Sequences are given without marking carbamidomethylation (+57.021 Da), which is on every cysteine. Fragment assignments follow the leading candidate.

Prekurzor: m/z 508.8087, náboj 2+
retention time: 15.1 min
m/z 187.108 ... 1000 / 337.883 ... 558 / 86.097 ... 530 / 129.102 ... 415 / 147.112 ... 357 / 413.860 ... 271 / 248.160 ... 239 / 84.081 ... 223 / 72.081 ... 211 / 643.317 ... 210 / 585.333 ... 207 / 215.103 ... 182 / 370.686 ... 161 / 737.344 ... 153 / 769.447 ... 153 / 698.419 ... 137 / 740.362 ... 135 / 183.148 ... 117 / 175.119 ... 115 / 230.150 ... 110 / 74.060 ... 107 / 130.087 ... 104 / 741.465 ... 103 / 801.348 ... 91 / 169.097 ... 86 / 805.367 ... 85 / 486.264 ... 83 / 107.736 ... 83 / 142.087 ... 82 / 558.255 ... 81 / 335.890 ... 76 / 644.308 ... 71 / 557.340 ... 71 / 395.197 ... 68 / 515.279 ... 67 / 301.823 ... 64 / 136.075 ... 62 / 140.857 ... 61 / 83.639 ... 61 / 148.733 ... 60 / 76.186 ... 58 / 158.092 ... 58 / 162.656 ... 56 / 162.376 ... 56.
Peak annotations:
ion	m/z
y(1) +K	147.112
y(2) +T	248.160
b(4)	486.264
b(5) +V	585.333
b(6) +L	698.419
b(7) +A	769.447
y(1)-H2O	129.102
y(1)-NH3	130.087
y(2)-H2O	230.150
a(5)	557.340
immonium V	72.081
immonium T	74.060
immonium K-NH3	84.081
immonium L/I	86.097
Likeliest peptide: RSEIVLATK - very high
Cleavages seen: 5 of 8 | Measured neutral mass: 1015.603 Da

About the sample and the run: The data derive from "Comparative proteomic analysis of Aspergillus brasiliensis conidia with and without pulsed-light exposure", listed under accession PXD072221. Species of origin: Aspergillus brasiliensis CBS 101740. The sample: strain: CBS 101740; material: conidia; treatment: pulsed light; dose: 1.24 J/cm2. Enzyme: trypsin. The experiment used Q Exactive HF as its mass spectrometer.